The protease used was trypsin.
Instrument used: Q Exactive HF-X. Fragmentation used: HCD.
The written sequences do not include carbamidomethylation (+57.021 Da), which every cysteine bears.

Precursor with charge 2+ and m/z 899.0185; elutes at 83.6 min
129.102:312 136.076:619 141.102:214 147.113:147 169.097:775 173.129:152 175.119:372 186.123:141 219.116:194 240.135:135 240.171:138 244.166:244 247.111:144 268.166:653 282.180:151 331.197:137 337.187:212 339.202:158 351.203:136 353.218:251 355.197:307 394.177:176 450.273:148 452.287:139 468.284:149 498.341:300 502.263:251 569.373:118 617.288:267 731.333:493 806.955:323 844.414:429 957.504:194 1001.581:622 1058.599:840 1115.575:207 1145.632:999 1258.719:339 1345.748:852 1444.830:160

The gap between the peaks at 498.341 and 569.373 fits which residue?
The observed gap, 71.032, agrees with the residue mass of alanine (A), 71.037.

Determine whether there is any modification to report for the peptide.
No.

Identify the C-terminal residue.
Residue: arginine (R).

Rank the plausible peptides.
- IAPAVSLSGPTSFAPLIR [confident, 99%]

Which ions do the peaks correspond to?
141.102 is internal AP-CO, 169.097 is internal AP, 175.119 is y1, 240.135 is internal APA, 268.166 is internal PAV, 282.180 is b3, 339.202 is internal APAV, 353.218 is b4, 355.197 is internal PAVS, 452.287 is b5, 468.284 is internal PAVSL, 498.341 is y4, 569.373 is y5, 806.955 is y16++, 1001.581 is y9, 1058.599 is y10, 1145.632 is y11, 1258.719 is y12, 1345.748 is y13, 1444.830 is y14

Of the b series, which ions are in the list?
b3, b4 and b5.

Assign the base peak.
Peak m/z 1145.632 -> y11: the last 11 residues (SGPTSFAPLIR), charge 1+.